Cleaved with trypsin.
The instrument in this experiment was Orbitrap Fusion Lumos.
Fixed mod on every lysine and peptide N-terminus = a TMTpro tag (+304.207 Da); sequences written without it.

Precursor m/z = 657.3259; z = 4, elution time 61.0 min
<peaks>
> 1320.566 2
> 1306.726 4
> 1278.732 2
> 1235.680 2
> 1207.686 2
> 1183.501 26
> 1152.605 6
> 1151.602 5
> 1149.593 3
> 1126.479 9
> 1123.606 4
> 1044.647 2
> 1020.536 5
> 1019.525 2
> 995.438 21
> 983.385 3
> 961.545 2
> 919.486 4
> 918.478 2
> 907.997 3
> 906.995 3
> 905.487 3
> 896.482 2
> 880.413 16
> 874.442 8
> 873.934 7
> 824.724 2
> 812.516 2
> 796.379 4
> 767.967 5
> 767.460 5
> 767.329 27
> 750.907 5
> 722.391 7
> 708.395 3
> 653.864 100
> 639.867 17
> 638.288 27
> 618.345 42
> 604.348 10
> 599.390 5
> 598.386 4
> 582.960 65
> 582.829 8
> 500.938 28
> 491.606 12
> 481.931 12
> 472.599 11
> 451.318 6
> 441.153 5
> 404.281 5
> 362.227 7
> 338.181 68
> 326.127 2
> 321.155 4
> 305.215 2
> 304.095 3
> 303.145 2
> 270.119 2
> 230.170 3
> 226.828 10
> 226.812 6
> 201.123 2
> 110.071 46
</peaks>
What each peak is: 110.07 -> Imm-H, 304.10 -> GMD internal, 305.22 -> tag ion, 321.16 -> y2-NH3, 326.13 -> HGM internal, 338.18 -> y2, 362.23 -> b3++, 404.28 -> b1, 441.15 -> HGMD internal, 481.93 -> b10+++, 500.94 -> b11+++, 582.83 -> b7++, 582.96 -> b13+++, 618.35 -> b8++, 638.29 -> y5, 653.86 -> b9++, 722.39 -> b10++, 750.91 -> b11++, 767.33 -> y6, 873.93 -> b13++, 874.44 -> b13++ M+1, 880.41 -> y7, 961.55 -> b6-NH3, 995.44 -> y8, 1126.48 -> y9, 1183.50 -> y10, 1207.69 -> a8, 1235.68 -> b8, 1278.73 -> a9, 1306.73 -> b9, 1320.57 -> y11
Shortlist: {"VYRPSAWAAHGMDIEGQDYR": "very high, 99%"}
Chemical formula: C110[13C]7H173N31[15N]2O34S | Mass error: +1.0 ppm | Explained intensity: 78% | Backbone bonds with an ion: 12 of 19 | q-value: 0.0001 | Residues the ladder does not order: Y2-R3, P4-W7, G16-D18, Y19-R20